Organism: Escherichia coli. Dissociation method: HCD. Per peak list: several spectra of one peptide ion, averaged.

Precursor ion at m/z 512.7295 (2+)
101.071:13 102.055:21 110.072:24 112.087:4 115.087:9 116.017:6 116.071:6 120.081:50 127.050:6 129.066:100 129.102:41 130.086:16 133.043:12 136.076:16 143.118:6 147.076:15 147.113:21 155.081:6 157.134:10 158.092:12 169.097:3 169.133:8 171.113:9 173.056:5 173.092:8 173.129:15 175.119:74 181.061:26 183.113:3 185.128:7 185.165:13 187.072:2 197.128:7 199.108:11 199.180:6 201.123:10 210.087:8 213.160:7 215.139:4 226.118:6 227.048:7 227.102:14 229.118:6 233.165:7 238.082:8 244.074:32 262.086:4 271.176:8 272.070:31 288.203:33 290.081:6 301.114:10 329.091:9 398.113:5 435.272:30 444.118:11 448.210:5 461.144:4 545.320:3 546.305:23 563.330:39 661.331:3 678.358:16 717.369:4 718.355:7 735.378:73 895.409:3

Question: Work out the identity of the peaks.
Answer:
Q immonium 101.071
a1 102.055
R-NH3 immonium 112.087
F immonium 120.081
C(cam) immonium 133.043
y1-NH3 158.092
internal GD 173.056
y1 175.119
a2 262.086
y2-NH3 271.176
b2-H2O 272.070
y2 288.203
b2 290.081
internal GDQ 301.114
b3-H2O 329.091
y3 435.272
b4-H2O 444.118
y7²⁺ 448.210
internal C[Carbamidomethyl]GDQ 461.144
y4-H2O 545.320
y4-NH3 546.305
y4 563.330
y5-NH3 661.331
y5 678.358
y6-H2O 717.369
y6-NH3 718.355
y6 735.378
y7 895.409

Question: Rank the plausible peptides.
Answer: EC[Carbamidomethyl]GDQFLR (99%)